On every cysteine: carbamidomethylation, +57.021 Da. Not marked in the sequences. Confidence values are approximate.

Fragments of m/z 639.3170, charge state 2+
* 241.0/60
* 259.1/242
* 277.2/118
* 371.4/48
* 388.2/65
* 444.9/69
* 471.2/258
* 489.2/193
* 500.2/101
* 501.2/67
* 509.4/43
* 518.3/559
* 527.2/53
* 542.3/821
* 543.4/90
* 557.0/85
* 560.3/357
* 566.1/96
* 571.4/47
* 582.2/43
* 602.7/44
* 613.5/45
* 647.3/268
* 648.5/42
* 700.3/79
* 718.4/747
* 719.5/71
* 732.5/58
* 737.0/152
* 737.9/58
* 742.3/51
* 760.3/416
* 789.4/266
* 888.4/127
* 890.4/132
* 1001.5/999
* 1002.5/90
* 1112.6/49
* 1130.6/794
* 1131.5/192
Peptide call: (pyro)-QLYTAAEKIEE
Certainty: 50%
Runners-up: (pyro)-QIYTAAEKIEE (50%)
Assignments under the best match: 277.2 -> y2, 518.3 -> y4, 647.3 -> y5, 718.4 -> y6, 789.4 -> y7, 890.4 -> y8, 527.2 -> y9++, 388.2 -> b3, 489.2 -> b4, 560.3 -> b5, 760.3 -> b7, 888.4 -> b8, 444.9 -> b8++, 1001.5 -> b9, 1130.6 -> b10, 566.1 -> b10++, 259.1 -> y2-H2O, 500.2 -> y4-H2O, 700.3 -> y6-H2O, 471.2 -> b4-H2O, 542.3 -> b5-H2O, 742.3 -> b7-H2O, 1112.6 -> b10-H2O, 543.4 -> b5-H2O M+1, 719.5 -> y6 M+1, 1002.5 -> b9 M+1, 1131.5 -> b10 M+1

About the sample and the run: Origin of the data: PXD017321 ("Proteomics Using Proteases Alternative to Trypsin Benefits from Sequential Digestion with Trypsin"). organism=Schizosaccharomyces pombe OY26. Sample conditions: strain: oy26; material: whole cell lysate; extract: in-gel digest with GluC. Enzyme: Glu-C. For these measurements the instrument was LTQ Orbitrap Elite and fragmentation was done by CID. Fragments were measured at unit resolution, so match them within 0.5 m/z.